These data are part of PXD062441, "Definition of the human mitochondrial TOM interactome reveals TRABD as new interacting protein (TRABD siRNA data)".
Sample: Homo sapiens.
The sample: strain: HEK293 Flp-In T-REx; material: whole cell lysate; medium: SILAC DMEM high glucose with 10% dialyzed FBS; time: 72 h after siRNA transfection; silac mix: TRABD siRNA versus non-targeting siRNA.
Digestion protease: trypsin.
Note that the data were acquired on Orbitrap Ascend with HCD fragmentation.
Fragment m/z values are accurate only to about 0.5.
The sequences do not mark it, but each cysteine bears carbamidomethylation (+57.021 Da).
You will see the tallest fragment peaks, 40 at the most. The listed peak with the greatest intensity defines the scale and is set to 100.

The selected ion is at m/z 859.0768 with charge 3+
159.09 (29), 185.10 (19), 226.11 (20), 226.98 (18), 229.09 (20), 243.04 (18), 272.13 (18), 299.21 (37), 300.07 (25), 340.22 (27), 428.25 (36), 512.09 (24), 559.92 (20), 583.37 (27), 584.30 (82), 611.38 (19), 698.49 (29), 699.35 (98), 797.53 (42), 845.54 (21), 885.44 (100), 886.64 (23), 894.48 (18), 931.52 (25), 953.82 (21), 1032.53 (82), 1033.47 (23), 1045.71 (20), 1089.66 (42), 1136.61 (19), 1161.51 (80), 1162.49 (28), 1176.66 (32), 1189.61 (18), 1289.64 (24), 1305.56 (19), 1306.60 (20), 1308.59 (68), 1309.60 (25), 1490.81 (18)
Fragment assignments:
- y1, 185.10
- y3, 299.21
- y5, 584.30
- y6, 699.35
- y7, 885.44
- y8, 1032.53
- y9, 1161.51
- y10, 1308.59
- b7, 797.53
- b8, 894.48
- b9^2, 512.09
- b10, 1136.61
- b17^2, 1089.66
- b10-18^2, 559.92
- W immonium, 159.09
- y8 isotope, 1033.47
- y9 isotope, 1162.49
- y10 isotope, 1309.60
Best hit: VK(+8)EFGIDPQNMFEFWDWVGGR(+10)
ID confidence: very high, 99%
Elemental formula: C108[13C]12H165N23[15N]6O32S | Calculated monoisotopic mass: 2574.2121 Da | Precursor error: -1.4 ppm | Intensity explained: 63% | Bonds covered: 13 of 20 | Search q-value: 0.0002 | Source protein: Glucose-6-phosphate isomerase (GPI, P06744) | Location: 253-273 | Taxon: Homo sapiens | Precursor neutral mass: 2574.209 Da